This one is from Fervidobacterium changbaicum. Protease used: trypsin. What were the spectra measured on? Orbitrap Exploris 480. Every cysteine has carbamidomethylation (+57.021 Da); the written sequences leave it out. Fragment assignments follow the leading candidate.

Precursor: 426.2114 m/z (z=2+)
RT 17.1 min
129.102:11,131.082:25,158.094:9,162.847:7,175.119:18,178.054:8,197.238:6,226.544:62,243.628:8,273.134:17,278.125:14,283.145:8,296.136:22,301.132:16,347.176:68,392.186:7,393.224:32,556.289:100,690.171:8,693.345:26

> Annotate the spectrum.
a2	131.082
y1-NH3	158.094
y1	175.119
b3-H2O	278.125
b3	296.136
y5^2+	347.176
y3	393.224
y4	556.289
y5	693.345

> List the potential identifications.
SAHYFAR
Chance of being right: 0.98
Lower-ranked matches: none close

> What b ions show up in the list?
b3.

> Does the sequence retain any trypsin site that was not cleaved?
No.

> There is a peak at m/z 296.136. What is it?
The peak at m/z 296.136 belongs to b3, i.e. the first 3 residues (SAH), charge 1+.